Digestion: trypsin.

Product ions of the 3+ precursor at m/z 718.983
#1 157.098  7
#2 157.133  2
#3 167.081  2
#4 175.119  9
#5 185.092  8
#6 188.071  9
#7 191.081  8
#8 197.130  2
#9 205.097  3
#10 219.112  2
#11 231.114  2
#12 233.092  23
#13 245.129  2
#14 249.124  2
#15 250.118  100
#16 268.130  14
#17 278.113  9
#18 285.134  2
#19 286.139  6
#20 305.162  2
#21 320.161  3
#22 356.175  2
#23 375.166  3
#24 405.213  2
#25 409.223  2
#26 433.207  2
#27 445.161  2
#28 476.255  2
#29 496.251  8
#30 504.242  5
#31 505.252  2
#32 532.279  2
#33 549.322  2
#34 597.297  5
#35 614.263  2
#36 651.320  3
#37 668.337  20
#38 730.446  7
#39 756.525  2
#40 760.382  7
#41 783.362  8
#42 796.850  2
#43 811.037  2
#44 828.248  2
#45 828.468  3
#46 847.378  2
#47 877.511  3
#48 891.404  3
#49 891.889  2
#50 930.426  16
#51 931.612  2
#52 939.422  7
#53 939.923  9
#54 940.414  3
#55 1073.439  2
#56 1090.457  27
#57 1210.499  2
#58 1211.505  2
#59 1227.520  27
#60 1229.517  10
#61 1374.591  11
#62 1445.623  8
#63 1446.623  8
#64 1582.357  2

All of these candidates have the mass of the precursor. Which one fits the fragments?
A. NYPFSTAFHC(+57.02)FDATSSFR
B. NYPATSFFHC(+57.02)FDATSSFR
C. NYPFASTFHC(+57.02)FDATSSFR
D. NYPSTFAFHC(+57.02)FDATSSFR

Best fit: D
Ion matches (b and y): 15 for A, 14 for B, 14 for C and 17 for D.

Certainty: confident, 99%
Interpreted peaks:
157.098	PS-CO internal
167.081	PS-H2O internal
175.119	y1
185.092	PS internal
219.112	FA internal
231.114	TF-H2O internal
249.124	TF internal
250.118	a2
268.130	PST-H2O internal
278.113	b2
285.134	FH internal
286.139	PST internal
305.162	y2-NH3
320.161	TFA internal
356.175	AFH internal
375.166	b3
409.223	y3
433.207	PSTF internal
445.161	FHC(+57.02) internal
496.251	y4
504.242	PSTFA internal
505.252	PSTFA internal isotope
597.297	y5
614.263	y10 2+
651.320	PSTFAF internal
668.337	y6
783.362	y7
796.850	y13 2+
847.378	y14 2+
930.426	y8
939.422	y16 2+
939.923	y16 2+ isotope
940.414	y16 2+ 2nd isotope
1073.439	y9-NH3
1090.457	y9
1210.499	y10-NH3
1211.505	y10-NH3 isotope
1227.520	y10
1374.591	y11
1445.623	y12
1446.623	y12 isotope